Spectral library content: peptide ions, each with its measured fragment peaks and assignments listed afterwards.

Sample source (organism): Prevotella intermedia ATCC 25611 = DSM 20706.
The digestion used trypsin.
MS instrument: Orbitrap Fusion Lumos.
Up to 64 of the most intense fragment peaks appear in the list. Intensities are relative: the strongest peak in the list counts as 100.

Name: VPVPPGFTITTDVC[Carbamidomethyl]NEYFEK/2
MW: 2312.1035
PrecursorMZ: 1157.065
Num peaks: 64
120.080 12 imm F
129.102 26 y1-18
130.086 11 y1-17
136.075 23 imm Y
147.112 26 y1
155.081 7 int(PG)
169.133 24 a2
175.118 8
178.244 11
197.128 48 b2
212.103 7
228.134 7
230.077 7
230.113 7
233.165 9
244.092 10 int(NE)
244.165 13
249.124 8 int(FT)
258.145 14 y2-18
272.171 8
276.155 11 y2
278.186 17 b3-18
286.140 8
296.197 8 b3
301.187 12
302.134 9
316.169 8
334.140 7
371.207 12
385.187 8
393.250 12 b4
399.202 11 int(PPGF)
404.123 9 int(C[Carbamidomethyl]NE)
423.224 25 y3
500.251 9 int(PPGFT)
520.313 8
560.313 8
585.338 7
586.287 20 y4
613.333 13 int(PPGFTI)
714.380 7
715.328 8 y5
716.825 13
717.326 15
829.372 8 y6
930.457 25
961.440 7
989.404 11 y7
1000.460 11 y17-18^2
1009.463 100 y17^2
1029.523 18
1088.473 14 y8
1160.606 7
1189.548 9
1203.497 8 y9
1225.638 8 b12
1304.553 9 y10
1405.596 20 y11
1422.671 8
1432.637 9
1552.853 7
1619.717 8 y13
1920.863 8 y16
1921.864 11 y16+i
Posterior probability: 0.90